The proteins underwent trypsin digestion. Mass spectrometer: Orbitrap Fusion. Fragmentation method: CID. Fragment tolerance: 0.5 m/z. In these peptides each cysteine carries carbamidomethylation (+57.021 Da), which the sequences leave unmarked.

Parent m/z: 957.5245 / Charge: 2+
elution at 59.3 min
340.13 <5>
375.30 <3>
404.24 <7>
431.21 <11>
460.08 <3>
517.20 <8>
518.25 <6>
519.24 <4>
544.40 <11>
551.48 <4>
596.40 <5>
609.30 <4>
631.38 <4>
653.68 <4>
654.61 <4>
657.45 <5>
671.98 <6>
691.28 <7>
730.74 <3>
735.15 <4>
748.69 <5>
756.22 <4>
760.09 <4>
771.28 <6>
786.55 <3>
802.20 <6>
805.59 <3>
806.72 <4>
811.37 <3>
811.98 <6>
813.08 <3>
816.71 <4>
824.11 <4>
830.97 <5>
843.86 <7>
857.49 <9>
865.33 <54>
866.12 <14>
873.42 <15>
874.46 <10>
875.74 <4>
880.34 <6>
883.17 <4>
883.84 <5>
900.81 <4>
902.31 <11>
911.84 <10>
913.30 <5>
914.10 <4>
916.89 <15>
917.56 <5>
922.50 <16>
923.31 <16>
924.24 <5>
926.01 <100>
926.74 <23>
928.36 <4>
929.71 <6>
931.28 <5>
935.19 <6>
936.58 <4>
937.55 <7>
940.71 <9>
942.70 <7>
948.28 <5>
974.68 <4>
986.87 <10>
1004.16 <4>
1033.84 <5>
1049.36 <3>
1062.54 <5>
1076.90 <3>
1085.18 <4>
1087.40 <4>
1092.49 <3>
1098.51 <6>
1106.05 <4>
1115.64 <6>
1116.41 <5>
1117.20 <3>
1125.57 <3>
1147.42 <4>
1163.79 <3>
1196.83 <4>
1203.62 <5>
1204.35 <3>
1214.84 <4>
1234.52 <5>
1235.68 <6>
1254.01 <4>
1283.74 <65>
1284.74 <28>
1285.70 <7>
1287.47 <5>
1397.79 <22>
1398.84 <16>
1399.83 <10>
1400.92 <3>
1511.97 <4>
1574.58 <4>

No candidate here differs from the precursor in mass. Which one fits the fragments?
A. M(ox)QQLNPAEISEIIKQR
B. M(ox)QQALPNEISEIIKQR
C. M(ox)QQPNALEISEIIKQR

A, that is, M(ox)QQLNPAEISEIIKQR. Per candidate, the matched b and y ions number 16 for A, 12 for B and 12 for C.

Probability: 0.99
What each peak is: 404.24 b3, 431.21 y3, 517.20 b4, 544.40 y4, 631.38 b5, 657.45 y5, 786.55 y6, 873.42 y7, 874.46 y7 13C, 928.36 b8, 986.87 y8, 1115.64 y9, 1283.74 y11, 1284.74 y11 13C, 1397.79 y12, 1398.84 y12 13C